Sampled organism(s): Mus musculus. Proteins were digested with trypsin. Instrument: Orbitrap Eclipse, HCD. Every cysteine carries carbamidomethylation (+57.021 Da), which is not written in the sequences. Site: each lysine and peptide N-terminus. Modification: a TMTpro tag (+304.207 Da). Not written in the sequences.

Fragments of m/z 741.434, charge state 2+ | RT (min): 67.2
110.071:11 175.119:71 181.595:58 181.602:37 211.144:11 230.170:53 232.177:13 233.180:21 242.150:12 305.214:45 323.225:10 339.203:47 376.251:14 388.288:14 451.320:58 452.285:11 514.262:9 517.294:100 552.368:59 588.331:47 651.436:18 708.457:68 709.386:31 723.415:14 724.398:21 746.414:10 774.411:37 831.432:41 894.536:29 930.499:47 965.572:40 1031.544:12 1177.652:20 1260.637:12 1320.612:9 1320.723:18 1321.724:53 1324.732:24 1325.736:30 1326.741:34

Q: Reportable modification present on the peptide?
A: No modification to report.

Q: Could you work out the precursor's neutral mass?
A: Subtract 1.00728 from the m/z and multiply the result by 2: 1480.853 Da.

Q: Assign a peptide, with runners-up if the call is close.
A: PDAWGVTK 99%

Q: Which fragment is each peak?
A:
ion	m/z
intact tag	305.214
y(1)+	451.320
b(2)+	517.294
y(2)+	552.368
b(3)+	588.331
y(3)+	651.436
y(4)+	708.457
a(4)+	746.414
b(4)+	774.411
b(5)+	831.432
y(5)+	894.536
b(6)+	930.499
y(6)+	965.572
b(7)+	1031.544

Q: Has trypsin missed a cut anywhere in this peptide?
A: Missed sites: 0.

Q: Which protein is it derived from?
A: Betaine--homocysteine S-methyltransferase 1 (Bhmt, O35490), residues 370 to 377.

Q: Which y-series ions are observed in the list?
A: y1, y2, y3, y4, y5 and y6.

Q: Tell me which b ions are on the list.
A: b2, b3, b4, b5, b6 and b7.